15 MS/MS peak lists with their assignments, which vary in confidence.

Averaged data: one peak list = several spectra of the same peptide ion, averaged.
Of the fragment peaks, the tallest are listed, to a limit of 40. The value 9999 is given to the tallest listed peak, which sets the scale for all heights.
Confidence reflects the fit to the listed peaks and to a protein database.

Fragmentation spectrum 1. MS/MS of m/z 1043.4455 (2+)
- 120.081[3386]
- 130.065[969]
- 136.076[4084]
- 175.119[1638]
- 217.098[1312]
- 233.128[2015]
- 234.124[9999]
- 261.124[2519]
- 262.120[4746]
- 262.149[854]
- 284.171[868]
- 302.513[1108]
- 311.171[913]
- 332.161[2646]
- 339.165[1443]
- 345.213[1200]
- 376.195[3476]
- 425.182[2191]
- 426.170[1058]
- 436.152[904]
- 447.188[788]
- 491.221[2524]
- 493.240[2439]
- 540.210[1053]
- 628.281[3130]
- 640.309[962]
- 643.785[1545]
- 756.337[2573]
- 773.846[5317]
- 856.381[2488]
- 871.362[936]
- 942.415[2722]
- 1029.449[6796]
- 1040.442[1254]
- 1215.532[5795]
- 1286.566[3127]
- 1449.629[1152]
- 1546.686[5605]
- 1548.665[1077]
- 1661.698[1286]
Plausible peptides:
1. NFYDPYAWSWQHDNSR 0.99
Peak annotations:
120.081	Imm-F
136.076	Imm-Y
175.119	y1
233.128	int. PY-CO
234.124	a2
261.124	int. PY
262.120	b2
262.149	y2
332.161	int. PYA
376.195	y3
425.182	b3
426.170	int. FYD
447.188	int. DPYA
491.221	y4
540.210	b4
628.281	y5
643.785	y10 2+
756.337	y6
773.846	y12 2+
871.362	b7
942.415	y7
1029.449	y8
1215.532	y9
1286.566	y10
1449.629	y11
1546.686	y12
1661.698	y13

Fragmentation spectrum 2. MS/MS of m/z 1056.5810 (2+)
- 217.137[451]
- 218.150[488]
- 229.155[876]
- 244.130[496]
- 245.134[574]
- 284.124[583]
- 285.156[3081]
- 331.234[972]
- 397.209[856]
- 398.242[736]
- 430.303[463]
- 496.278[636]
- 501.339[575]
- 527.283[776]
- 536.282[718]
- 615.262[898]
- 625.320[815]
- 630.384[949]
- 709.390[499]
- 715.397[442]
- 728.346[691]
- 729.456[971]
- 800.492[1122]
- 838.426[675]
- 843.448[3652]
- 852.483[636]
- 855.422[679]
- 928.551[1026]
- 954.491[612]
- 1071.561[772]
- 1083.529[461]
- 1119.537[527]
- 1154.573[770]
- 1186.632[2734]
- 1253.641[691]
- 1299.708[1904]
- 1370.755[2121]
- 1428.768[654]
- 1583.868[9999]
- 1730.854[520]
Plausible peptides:
1. NVALEEQAVEAVLAKAKVTE 0.90
Peak annotations:
285.156	b3
398.242	b4
527.283	b5
855.422	b8
954.491	b9
1083.529	b10
1154.573	b11
1253.641	b12

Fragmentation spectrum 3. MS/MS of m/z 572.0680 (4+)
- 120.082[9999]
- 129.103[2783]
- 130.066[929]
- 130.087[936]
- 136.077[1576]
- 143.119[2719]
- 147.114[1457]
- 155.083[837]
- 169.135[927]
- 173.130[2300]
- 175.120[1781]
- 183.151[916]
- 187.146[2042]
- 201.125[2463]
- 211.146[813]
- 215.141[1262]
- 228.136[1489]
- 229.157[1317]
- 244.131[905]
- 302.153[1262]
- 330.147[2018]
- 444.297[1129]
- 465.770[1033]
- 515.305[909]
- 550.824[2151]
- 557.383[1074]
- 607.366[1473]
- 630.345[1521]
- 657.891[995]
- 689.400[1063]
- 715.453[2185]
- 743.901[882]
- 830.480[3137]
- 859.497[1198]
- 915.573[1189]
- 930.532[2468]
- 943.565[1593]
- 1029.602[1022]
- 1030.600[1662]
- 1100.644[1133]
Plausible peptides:
1. N(+0.98)AIPREAFATIAVAADKVDALK 0.90
Peak annotations:
120.082	Imm-F
129.103	y1-H2O
130.087	y1-NH3
147.114	y1
465.770	y9 2+
515.305	y10 2+
550.824	y11 2+
607.366	y12 2+
657.891	y13 2+
859.497	y8
930.532	y9
1029.602	y10
1100.644	y11

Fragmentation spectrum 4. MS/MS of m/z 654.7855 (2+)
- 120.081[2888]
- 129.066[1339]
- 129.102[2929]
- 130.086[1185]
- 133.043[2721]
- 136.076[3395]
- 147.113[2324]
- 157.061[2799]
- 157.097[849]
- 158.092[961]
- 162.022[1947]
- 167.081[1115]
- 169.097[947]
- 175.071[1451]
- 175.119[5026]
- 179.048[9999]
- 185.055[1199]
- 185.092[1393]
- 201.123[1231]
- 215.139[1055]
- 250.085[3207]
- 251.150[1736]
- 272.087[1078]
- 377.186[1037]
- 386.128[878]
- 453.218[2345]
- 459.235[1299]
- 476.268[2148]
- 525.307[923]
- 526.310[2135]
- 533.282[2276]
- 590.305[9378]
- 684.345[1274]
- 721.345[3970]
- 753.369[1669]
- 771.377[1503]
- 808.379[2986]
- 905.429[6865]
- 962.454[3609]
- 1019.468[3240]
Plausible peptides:
1. N(+0.98)SSGGPSMGGPGFR 0.99
Peak annotations:
120.081	Imm-F
157.097	int. PS-CO
158.092	y1-NH3
167.081	int. PS-H2O
175.071	a2
175.119	y1
185.055	b2-H2O
185.092	int. PS
272.087	b3-H2O
386.128	b5-H2O
453.218	y9 2+
459.235	y4-NH3
476.268	y4
533.282	y5
590.305	y6
721.345	y7
808.379	y8
905.429	y9
962.454	y10
1019.468	y11

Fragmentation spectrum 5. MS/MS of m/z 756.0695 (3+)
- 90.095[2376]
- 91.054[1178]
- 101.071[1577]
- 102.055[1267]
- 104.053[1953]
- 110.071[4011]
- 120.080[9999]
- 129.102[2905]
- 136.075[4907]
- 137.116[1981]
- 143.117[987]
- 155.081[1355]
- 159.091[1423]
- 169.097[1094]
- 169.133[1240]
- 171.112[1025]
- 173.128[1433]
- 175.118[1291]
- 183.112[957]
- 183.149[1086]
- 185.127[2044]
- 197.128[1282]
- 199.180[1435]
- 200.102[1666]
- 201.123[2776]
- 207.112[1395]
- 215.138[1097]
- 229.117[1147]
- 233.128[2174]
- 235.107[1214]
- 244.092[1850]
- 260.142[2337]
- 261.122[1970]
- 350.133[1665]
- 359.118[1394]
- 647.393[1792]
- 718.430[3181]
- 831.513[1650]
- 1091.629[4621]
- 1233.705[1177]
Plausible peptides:
1. NVERQKQAAFSDTIFVVGTR 0.60
2. KAEIDEEQLAAAPVIIREDR 0.10
More than one sequence is compatible with the scan.
Peak annotations (top candidate):
101.071	Imm-Q
102.055	Imm-E
120.080	Imm-F
175.118	y1

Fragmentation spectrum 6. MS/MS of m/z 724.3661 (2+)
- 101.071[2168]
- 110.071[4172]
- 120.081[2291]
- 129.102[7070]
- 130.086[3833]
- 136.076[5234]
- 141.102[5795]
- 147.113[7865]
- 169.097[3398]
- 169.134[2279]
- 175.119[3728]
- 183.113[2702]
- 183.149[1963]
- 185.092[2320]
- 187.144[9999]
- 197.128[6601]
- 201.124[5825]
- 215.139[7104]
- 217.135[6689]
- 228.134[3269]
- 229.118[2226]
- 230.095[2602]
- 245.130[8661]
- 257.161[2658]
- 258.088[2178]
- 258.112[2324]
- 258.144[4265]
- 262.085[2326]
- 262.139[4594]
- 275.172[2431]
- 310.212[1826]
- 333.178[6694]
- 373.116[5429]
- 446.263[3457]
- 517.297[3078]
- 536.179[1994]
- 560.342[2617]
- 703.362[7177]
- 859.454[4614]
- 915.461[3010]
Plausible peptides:
1. PAPC(+57.02)DYAITAIQK 0.90
Peak annotations:
101.071	Imm-Q
129.102	y1-H2O
130.086	y1-NH3
136.076	Imm-Y
141.102	a2
147.113	y1
169.097	b2
257.161	y2-H2O
258.144	y2-NH3
275.172	y2
373.116	int. PC(+57.02)D
536.179	int. PC(+57.02)DY
560.342	y5

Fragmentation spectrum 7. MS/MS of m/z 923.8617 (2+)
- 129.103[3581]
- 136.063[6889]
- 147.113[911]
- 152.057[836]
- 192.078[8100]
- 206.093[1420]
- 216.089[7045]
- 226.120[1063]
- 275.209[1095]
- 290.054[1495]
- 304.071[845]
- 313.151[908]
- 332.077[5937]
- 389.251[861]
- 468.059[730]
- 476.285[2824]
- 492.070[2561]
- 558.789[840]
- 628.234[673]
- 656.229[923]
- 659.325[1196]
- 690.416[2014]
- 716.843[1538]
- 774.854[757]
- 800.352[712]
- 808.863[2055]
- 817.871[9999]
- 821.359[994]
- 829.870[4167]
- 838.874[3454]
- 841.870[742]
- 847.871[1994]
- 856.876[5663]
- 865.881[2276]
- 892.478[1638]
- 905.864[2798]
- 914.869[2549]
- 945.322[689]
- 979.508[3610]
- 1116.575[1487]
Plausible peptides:
1. MS(+79.97)DDN(+0.98)SHSSDTISNKK 0.80
2. MSDDN(+0.98)S(+79.97)HSSDTISNKK 0.15
Same sequence; the site is what is uncertain.
Peak annotations (top candidate):
129.103	y1-H2O
147.113	y1
275.209	y2
389.251	y3
476.285	y4
558.789	y10 2+
690.416	y6
774.854	y14 2+
892.478	y8
914.869	parent-H2O 2+
979.508	y9
1116.575	y10

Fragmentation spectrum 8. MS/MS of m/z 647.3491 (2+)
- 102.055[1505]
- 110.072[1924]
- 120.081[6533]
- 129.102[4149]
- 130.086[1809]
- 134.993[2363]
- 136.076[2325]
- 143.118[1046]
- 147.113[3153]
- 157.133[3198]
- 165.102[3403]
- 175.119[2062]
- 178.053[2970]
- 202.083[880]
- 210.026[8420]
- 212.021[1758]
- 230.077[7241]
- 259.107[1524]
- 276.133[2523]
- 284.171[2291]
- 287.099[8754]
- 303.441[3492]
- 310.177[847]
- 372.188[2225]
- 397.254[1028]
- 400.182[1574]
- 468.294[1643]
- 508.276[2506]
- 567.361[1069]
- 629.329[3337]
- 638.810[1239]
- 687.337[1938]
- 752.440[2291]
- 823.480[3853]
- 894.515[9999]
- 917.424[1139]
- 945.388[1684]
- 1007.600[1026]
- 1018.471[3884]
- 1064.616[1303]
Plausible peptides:
1. NN(+0.98)GIAANAVALHK 0.90
2. N(+0.98)NGIAANAVALHK 0.10
Same sequence; the site is what is uncertain.
Peak annotations (top candidate):
110.072	Imm-H
129.102	y1-H2O
130.086	y1-NH3
147.113	y1
202.083	a2
230.077	b2
259.107	a3
284.171	y2
287.099	b3
372.188	a4
397.254	y3
400.182	b4
468.294	y4
567.361	y5
752.440	y7
823.480	y8
894.515	y9
1007.600	y10
1064.616	y11

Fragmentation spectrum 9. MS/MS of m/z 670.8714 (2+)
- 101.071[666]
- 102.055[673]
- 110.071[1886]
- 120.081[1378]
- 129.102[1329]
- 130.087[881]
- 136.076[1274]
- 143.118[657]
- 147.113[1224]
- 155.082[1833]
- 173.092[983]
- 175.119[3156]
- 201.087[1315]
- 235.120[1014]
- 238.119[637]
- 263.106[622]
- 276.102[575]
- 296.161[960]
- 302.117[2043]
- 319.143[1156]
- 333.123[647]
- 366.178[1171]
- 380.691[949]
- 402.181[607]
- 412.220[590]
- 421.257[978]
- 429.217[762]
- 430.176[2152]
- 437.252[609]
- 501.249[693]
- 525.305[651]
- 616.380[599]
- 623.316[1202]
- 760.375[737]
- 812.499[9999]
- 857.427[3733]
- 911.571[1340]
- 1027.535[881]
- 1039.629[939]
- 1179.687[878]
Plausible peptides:
1. PGM(+15.99)QVPVSQLIR 0.99
Peak annotations:
101.071	Imm-Q
155.082	b2
175.119	y1
238.119	b3-CH4SO
276.102	int. M(+15.99)Q
302.117	b3
333.123	int. GM(+15.99)Q
366.178	b4-CH4SO
402.181	a4
412.220	int. PVSQ
430.176	b4
525.305	int. PVSQL
616.380	y5
812.499	y7
911.571	y8
1039.629	y9
1179.687	y11-CH4SO

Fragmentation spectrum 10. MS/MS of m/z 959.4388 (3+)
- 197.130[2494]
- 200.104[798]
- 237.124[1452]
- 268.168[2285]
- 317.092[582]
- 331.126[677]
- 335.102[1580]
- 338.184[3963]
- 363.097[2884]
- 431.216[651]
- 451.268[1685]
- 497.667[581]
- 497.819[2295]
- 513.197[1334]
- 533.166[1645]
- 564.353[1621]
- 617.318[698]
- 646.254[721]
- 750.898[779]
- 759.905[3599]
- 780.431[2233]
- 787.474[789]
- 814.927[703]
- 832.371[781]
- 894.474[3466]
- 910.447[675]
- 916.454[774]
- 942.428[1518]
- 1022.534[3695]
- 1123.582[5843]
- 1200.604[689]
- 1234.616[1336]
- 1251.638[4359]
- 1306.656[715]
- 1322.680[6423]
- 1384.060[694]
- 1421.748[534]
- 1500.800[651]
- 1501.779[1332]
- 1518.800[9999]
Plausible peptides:
1. MSVS(+79.97)TLESEN(+0.98)AQPVAQTQNSELIYR 0.35
2. MS(+79.97)VSTLESEN(+0.98)AQPVAQTQNSELIYR 0.30
3. MSVST(+79.97)LESEN(+0.98)AQPVAQTQNSELIYR 0.15
4. MSVSTLES(+79.97)EN(+0.98)AQPVAQTQNSELIYR 0.10
Same sequence; the site is what is uncertain.
Peak annotations (top candidate):
197.130	int. PV
200.104	int. AQ
268.168	int. PVA
331.126	int. NSE
338.184	y2
431.216	int. TLES
451.268	y3
564.353	y4
617.318	y10-H2O 2+
750.898	y13-H2O 2+
759.905	y13 2+
780.431	y6
814.927	y14-H2O 2+
894.474	y7
1022.534	y8
1123.582	y9
1234.616	y10-NH3
1251.638	y10
1322.680	y11
1421.748	y12
1500.800	y13-H2O
1501.779	y13-NH3
1518.800	y13

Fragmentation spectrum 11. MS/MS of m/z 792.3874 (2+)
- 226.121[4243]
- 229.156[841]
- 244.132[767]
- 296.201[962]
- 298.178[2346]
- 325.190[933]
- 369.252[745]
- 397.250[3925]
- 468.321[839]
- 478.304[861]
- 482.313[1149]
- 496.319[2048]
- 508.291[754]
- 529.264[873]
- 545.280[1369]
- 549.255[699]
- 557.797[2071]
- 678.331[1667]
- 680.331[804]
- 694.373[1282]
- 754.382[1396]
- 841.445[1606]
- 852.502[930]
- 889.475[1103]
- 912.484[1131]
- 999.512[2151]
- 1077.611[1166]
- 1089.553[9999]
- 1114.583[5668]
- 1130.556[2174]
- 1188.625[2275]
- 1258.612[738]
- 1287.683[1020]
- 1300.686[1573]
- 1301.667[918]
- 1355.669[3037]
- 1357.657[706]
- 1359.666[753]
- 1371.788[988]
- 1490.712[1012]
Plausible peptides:
1. N(+0.98)IPQMSAFWYAVR 0.99
Peak annotations:
298.178	a3
508.291	y4
678.331	y11 2+
694.373	y5
841.445	y6
912.484	y7
999.512	y8
1130.556	y9
1258.612	y10
1355.669	y11

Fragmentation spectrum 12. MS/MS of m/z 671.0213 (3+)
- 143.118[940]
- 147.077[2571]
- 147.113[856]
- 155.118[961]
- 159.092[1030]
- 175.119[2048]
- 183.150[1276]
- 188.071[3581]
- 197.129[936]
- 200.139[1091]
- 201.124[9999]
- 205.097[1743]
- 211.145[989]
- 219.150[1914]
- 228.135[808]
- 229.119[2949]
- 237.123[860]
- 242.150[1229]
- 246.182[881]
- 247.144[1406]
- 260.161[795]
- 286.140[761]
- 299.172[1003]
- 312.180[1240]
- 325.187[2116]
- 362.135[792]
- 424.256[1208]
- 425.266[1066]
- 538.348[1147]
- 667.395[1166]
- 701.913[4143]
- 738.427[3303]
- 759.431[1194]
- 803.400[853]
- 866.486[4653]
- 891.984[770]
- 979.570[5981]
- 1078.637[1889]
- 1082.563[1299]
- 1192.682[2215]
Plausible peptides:
1. N(+0.98)IYTDPLN(+0.98)VLQAELLHR 0.99
Peak annotations:
175.119	y1
183.150	int. PL-CO
201.124	a2
211.145	int. PL
229.119	b2
242.150	int. LQ
312.180	y2
425.266	y3
538.348	y4
667.395	y5
738.427	y6
866.486	y7
979.570	y8
1078.637	y9

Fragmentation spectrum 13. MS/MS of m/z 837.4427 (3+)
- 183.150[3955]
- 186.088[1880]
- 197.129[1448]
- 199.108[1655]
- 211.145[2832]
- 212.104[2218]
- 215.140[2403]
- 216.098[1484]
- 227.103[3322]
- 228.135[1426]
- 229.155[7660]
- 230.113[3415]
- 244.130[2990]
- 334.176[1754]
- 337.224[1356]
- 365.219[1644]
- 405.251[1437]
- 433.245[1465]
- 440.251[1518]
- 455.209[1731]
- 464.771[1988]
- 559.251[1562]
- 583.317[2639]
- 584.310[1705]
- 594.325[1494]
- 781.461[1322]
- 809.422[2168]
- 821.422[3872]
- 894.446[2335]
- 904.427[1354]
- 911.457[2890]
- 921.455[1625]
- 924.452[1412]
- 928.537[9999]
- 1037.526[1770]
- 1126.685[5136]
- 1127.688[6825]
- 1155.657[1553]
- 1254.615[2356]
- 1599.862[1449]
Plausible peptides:
1. NANAALENLPEFANLPVEELITK 0.60
Peak annotations:
186.088	b2
229.155	y4-NH3 2+
455.209	int. PVEE
464.771	y8 2+
559.251	int. PEFAN
911.457	b9
928.537	y8
1155.657	y10
1599.862	y14

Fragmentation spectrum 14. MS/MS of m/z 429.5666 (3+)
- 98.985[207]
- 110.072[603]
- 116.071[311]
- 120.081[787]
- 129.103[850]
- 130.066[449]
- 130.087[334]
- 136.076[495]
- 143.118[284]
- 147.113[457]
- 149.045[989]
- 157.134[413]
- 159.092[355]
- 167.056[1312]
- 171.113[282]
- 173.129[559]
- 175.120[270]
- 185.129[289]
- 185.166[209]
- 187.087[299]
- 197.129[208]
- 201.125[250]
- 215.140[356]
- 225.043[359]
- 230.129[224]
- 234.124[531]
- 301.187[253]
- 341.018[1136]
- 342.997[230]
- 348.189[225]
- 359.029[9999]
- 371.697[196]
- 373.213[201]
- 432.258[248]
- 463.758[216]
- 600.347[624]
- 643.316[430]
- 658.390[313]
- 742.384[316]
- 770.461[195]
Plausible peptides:
1. NFVALVGHTGSGK 0.90
Peak annotations:
110.072	Imm-H
120.081	Imm-F
129.103	y1-H2O
130.087	y1-NH3
147.113	y1
234.124	a2
348.189	y4
371.697	y8 2+
463.758	y10 2+
643.316	y7
742.384	y8

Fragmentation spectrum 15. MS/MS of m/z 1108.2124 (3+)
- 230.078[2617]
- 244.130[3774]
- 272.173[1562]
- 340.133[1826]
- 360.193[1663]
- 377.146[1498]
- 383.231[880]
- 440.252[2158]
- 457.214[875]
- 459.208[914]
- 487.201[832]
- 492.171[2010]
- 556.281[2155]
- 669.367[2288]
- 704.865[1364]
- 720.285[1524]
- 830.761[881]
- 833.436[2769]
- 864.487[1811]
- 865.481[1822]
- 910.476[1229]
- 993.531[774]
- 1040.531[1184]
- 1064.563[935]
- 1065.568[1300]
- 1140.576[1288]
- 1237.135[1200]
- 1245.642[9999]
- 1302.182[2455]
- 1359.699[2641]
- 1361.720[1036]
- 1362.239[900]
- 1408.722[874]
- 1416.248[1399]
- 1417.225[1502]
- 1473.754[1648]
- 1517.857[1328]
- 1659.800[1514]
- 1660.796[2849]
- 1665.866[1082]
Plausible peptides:
1. NDFDLDLPIAEWLDKEPELHEETLRER 0.90
Peak annotations:
230.078	b2
244.130	int. DK
377.146	b3
492.171	b4
704.865	y11 2+
720.285	b6
833.436	y13 2+
1040.531	y16 2+
1140.576	y18 2+
1237.135	y20-NH3 2+
1245.642	y20 2+
1302.182	y21 2+
1359.699	y22 2+
1408.722	y11
1416.248	y23 2+
1473.754	y24 2+
1665.866	y13

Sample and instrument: Source species: Escherichia coli. Which fragmentation method? HCD.